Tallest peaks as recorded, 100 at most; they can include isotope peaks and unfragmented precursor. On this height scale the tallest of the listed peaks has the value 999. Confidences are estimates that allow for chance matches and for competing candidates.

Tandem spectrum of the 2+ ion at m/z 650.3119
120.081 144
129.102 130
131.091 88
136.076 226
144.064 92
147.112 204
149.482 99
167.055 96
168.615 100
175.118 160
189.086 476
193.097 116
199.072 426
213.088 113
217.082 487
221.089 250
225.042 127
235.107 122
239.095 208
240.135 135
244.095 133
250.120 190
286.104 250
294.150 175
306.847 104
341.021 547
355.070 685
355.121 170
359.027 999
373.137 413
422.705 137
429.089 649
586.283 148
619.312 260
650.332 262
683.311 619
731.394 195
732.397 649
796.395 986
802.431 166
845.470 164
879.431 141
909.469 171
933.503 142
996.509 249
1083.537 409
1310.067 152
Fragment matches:
147.112	y1
294.150	y2
683.311	y5
796.395	y6
909.469	y7
996.509	y8
1083.537	y9
217.082	b2
129.102	y1-H2O
619.312	y5-CH4SO
732.397	y6-CH4SO
199.072	b2-H2O
286.104	b3-H2O
373.137	b4-H2O
189.086	a2
Peptide candidates:
1) DTSSLIM[+15.9949]ELM[+15.9949]K [very strong, 99%]
PTMs: oxidation on M7 and oxidation on M10 | Matched intensity: 46% | Bond coverage: 7 of 10 | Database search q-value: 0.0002 | Residues the ladder does not order: D1-T2, M7-L9

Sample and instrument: The study covers Spodoptera frugiperda and Trichoplusia ni. Experimental condition: strain: High Five; material: cells; extract: tryptic peptides, high pH reversed-phase prefractionated; method: MaxQuant Andromeda peak list, HCD FTMS. Proteins were cut into peptides with trypsin. Note that fragments of known charge are reported as if singly charged.